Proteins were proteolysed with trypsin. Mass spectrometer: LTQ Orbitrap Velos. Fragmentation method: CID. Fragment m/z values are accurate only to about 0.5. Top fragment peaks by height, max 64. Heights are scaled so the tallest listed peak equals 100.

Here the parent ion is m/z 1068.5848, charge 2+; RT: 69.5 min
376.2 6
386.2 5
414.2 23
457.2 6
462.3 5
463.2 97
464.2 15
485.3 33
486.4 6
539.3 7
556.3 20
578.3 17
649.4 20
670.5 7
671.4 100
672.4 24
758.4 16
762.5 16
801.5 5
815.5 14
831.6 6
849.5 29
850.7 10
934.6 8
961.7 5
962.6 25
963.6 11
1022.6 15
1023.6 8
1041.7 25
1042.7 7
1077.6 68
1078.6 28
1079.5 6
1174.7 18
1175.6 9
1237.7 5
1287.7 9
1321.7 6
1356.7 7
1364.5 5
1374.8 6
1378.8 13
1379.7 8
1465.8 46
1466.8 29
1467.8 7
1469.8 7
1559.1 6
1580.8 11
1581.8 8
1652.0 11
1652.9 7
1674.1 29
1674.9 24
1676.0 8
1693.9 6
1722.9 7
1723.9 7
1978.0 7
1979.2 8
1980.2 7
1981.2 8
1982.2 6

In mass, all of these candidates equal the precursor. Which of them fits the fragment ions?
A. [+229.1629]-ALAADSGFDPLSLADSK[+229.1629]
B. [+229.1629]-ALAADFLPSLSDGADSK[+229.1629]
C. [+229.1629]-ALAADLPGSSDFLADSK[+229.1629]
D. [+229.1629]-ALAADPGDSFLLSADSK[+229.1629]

The answer is A. The b and y ion matches total 25 for A, 14 for B, 16 for C and 18 for D.

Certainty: 0.99
Identified fragments:
- 376.2: y1
- 386.2: a2
- 414.2: b2
- 457.2: a3
- 463.2: y2
- 464.2: y2 isotope
- 485.3: b3
- 486.4: b3 isotope
- 556.3: b4
- 578.3: y3
- 649.4: y4
- 671.4: b5
- 672.4: b5 isotope
- 758.4: b6
- 762.5: y5
- 815.5: b7
- 831.6: y6-H2O
- 849.5: y6
- 850.7: y6 isotope
- 934.6: a8
- 962.6: y7 or b8
- 1041.7: y8-H2O
- 1077.6: b9
- 1078.6: b9 isotope
- 1174.7: y9
- 1175.6: y9 isotope
- 1287.7: b11
- 1321.7: y10
- 1356.7: b12-H2O
- 1374.8: b12
- 1378.8: y11
- 1379.7: y11 isotope
- 1465.8: y12
- 1466.8: y12 isotope
- 1469.8: b13-H2O
- 1580.8: y13
- 1581.8: y13 isotope
- 1652.0: y14
- 1652.9: y14 isotope
- 1674.1: b15
- 1674.9: b15 isotope
- 1722.9: y15
- 1723.9: y15 isotope